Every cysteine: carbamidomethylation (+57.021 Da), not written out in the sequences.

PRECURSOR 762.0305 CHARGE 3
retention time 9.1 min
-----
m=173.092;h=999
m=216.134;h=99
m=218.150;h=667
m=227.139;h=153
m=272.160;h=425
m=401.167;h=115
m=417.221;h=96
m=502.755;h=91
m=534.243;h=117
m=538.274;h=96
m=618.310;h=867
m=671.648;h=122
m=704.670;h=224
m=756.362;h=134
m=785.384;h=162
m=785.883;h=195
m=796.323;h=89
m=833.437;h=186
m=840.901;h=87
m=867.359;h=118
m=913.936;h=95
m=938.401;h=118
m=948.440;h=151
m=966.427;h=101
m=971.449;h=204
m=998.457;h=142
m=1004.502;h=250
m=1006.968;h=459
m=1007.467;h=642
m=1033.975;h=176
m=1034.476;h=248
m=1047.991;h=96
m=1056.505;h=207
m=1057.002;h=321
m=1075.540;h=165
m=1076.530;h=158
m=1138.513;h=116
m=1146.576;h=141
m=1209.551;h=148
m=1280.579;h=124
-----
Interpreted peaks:
* 218.150 = y2+ +AK
* 618.310 = y6+
* 833.437 = y8+ +SK
* 417.221 = y8++
* 1004.502 = y10+ +GN
* 502.755 = y10++
* 1075.540 = y11+ +A
* 538.274 = y11++
* 1146.576 = y12+ +A
* 785.384 = y16++
* 913.936 = y18++ +EQ
* 971.449 = y19++ +D
* 1006.968 = y20++ +A
* 671.648 = y20+++
* 1056.505 = y21++ +V
* 704.670 = y21+++
* 173.092 = b2+ +TA
* 272.160 = b3+ +V
* 966.427 = b9+
* 534.243 = b10++ +T
* 1138.513 = b11+ +A
* 1209.551 = b12+ +A
* 1280.579 = b13+ +A
* 1033.975 = b21++
* 840.901 = y17-NH3++
* 998.457 = y20-NH3++
* 1047.991 = y21-NH3++
* 756.362 = precursor-NH3+++
* 216.134 = int SK
* 401.167 = int PSTD
* 785.883 = y16++ 13C
* 1007.467 = y20++ 13C
* 1034.476 = b21++ 13C
* 1057.002 = y21++ 13C
* 1076.530 = y11+ 13C
Peptide: TAVADEQHNTAAAGNSKPSTDAK
Match probability: 99%
PTMs: none; Molecular formula: C92H150N30O38; Calculated monoisotopic mass: 2283.0727 Da; Precursor error: -1.3 ppm; Explained intensity: 93%; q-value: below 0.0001; Measured neutral mass: 2283.070 Da

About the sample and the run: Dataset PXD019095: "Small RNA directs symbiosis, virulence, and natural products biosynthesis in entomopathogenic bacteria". The sample was taken from Photorhabdus laumondii. Proteins were subjected to digestion with trypsin. Mass spectrometer: Q Exactive.